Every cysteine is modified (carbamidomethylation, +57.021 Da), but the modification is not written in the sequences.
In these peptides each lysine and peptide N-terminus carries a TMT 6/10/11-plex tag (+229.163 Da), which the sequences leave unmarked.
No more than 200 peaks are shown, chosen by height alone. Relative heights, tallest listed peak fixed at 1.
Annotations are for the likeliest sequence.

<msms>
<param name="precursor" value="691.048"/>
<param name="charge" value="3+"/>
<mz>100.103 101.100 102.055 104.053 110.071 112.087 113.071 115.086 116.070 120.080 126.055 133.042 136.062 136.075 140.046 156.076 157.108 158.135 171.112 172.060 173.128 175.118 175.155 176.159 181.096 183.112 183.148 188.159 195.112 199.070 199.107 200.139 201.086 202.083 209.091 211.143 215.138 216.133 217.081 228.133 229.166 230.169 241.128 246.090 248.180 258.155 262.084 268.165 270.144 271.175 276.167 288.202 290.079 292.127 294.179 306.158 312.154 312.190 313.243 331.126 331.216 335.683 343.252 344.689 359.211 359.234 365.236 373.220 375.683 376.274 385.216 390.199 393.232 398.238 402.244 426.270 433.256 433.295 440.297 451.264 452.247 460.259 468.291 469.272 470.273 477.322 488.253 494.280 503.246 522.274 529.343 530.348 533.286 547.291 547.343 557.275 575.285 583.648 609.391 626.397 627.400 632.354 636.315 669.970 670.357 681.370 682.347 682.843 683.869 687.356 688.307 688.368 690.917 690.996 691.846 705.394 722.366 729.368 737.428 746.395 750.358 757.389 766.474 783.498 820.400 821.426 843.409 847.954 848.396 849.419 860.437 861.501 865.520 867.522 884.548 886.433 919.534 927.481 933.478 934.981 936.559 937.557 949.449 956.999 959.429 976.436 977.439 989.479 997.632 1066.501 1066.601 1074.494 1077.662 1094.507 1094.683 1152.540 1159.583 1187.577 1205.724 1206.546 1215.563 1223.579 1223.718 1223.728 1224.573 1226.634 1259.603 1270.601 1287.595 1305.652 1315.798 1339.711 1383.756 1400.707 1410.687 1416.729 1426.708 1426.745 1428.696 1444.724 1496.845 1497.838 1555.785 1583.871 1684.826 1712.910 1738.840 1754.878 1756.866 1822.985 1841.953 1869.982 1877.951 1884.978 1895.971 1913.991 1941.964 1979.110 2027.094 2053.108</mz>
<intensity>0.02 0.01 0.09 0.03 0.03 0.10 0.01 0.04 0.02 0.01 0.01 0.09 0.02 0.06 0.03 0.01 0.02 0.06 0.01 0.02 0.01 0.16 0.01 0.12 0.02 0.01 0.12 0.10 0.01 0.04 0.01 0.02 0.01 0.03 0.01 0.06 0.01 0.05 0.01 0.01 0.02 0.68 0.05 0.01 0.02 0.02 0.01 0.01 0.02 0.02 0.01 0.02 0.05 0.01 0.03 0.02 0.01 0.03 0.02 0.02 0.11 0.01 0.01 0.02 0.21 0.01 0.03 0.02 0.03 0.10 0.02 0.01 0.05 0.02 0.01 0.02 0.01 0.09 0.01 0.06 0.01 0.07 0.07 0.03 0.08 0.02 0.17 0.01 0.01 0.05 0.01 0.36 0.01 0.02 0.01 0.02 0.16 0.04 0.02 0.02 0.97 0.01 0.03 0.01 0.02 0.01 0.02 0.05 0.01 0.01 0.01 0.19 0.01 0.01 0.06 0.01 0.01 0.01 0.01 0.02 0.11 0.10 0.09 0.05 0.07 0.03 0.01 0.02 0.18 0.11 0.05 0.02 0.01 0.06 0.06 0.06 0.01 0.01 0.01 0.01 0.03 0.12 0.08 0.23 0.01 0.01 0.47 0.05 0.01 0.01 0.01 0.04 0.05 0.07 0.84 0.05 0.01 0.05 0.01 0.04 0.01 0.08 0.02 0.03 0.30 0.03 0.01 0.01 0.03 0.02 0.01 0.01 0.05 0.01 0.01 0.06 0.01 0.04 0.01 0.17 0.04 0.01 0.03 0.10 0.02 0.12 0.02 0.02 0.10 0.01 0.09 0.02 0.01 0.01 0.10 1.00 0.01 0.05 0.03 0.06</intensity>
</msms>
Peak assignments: 627.400 = y4+; 1094.683 = y8+; 230.169 = tag ion; 977.439 = b6+; 530.348 = y3+; 359.211 = b1+; 688.368 = b4+; 848.396 = b5+; 1444.724 = b10+; 488.253 = b2+; 575.285 = b3+; 1712.910 = y13+; 183.148 = internal PI-CO; 331.216 = a1+; 112.087 = Imm-R-NH3; 376.274 = y1+; 1583.871 = y12+; 433.295 = y2+; 766.474 = y5-NH3+; 133.042 = Imm-C(cam); 102.055 = Imm-E; 949.449 = a6+; 468.291 = internal PITR; 460.259 = a2+; 820.400 = a5+; 1416.729 = a10+; 884.548 = y6+; 211.143 = internal PI; 867.522 = y6-NH3+; 1383.756 = y10+; 1187.577 = b8+; 783.498 = y5+; 290.079 = internal CE; 1077.662 = y8-NH3+; 1074.494 = b7+; 199.070 = internal ES-H2O; 1496.845 = y11+; 294.179 = internal PIT-H2O; 312.190 = internal PIT; 1223.728 = y9+; 258.155 = internal TR; 547.291 = a3+; 609.391 = y4-H2O+; 557.275 = b3-H2O+; 670.357 = b4-H2O+; 847.954 = y13-H2O++; 1159.583 = a8+; 959.429 = b6-H2O+; 1205.724 = y9-H2O+; 1426.708 = b10-H2O+; 215.138 = internal IT; 1497.838 = y11+ iso1; 262.084 = internal CE-CO; 683.869 = y10-NH3++; 195.112 = internal PP; 997.632 = y7+; 217.081 = internal ES
Peptide matches:
1. EESLCEPITRPPGK (99%)
Mods: only the fixed ones
Chemical formula: C84[13C]8H153N21[15N]2O28S
Calculated monoisotopic mass: 2070.1185 Da
Share of listed intensity explained: 54%
Cleavages seen: 13 of 13
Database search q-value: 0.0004
Organism: Nematostella vectensis
Residues the ladder does not order: none

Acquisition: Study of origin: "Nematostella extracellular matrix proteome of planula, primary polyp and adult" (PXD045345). The origin of the sample is Nematostella vectensis. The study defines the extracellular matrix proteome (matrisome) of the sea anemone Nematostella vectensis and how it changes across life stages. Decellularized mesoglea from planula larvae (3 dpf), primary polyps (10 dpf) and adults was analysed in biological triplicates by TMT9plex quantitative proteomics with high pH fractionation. Conditions of this sample: material: decellularized mesoglea (extracellular matrix). Proteins were subjected to digestion with trypsin. The mass spectrometer used for acquisition was Q Exactive.